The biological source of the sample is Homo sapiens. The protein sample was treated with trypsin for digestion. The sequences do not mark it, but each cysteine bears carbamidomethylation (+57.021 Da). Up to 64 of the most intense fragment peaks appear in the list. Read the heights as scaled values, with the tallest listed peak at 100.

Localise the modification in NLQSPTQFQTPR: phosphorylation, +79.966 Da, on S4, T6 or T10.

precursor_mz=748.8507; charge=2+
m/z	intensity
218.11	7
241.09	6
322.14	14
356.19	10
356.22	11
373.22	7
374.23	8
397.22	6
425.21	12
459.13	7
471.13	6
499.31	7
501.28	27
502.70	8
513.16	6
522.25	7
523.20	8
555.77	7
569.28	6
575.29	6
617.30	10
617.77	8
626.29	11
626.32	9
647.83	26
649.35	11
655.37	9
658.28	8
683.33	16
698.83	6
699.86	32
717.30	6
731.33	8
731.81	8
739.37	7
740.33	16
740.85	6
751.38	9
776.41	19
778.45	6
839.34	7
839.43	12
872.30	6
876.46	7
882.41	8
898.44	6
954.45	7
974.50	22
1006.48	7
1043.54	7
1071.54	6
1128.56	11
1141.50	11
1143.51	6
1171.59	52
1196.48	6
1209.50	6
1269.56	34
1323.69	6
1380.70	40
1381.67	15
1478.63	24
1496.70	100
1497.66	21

On the basis of b4 at 523.20 and y8 at 974.50, the site that fits is S4, not T6. Ion evidence (y4 at 501.28, y6 at 776.41 and y8 at 974.50) fits S4, not T10. The peptide is NLQS[+79.9663]PTQFQTPR, with the modification on S4.

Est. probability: 99%
Fragment ions:
mz,ion
373.22,y3
501.28,y4
776.41,y6
974.50,y8
1141.50,y9
1269.56,y10
356.19,b3
523.20,b4
1043.54,y9-H3PO4
1171.59,y10-H3PO4
626.29,y10-H2O²⁺
425.21,b4-H3PO4
751.38,b7-H3PO4
898.44,b8-H3PO4
699.86,parent-H3PO4²⁺
740.33,parent-NH3²⁺